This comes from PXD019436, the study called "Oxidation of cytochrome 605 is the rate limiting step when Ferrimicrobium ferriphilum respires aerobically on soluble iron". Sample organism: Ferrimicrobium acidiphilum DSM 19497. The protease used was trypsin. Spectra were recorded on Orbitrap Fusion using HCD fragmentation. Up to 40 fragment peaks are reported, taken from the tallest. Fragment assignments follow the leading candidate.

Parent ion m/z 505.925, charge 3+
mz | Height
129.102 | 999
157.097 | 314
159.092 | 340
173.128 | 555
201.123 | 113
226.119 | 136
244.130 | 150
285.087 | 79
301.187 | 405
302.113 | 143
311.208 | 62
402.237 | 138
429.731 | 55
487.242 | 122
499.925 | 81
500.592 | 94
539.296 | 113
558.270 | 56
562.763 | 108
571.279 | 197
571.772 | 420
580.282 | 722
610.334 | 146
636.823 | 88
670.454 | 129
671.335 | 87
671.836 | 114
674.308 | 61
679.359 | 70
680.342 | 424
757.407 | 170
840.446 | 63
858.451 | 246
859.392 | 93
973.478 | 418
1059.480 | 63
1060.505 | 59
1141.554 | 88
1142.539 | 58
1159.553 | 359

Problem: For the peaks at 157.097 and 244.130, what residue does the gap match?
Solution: With a residue mass of 87.032, serine (S) matches the gap of 87.033.

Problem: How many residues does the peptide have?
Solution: Its length is 14 residues.

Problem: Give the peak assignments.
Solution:
y3: 301.187
y4: 402.237
y5: 539.296
y6: 610.334
y7: 757.407
y8: 858.451
y8^2: 429.731
y9: 973.478
y9^2: 487.242
y10: 1159.553
y10^2: 580.282
y11^2: 636.823
y12^2: 680.342
b2: 157.097
b3: 244.130
y8-18: 840.446
y10-18: 1141.554
y10-17: 1142.539
y10-18^2: 571.279
y10-17^2: 571.772
y12-18^2: 671.335
y12-17^2: 671.836
b3-18: 226.119
a2: 129.102
precursor-18^3: 499.925
int SI-28: 173.128
int SI: 201.123
int WD: 302.113
imm W: 159.092

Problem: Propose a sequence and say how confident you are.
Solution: GVSIWDTFAHTPGK (0.99)

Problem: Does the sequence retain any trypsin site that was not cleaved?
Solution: No.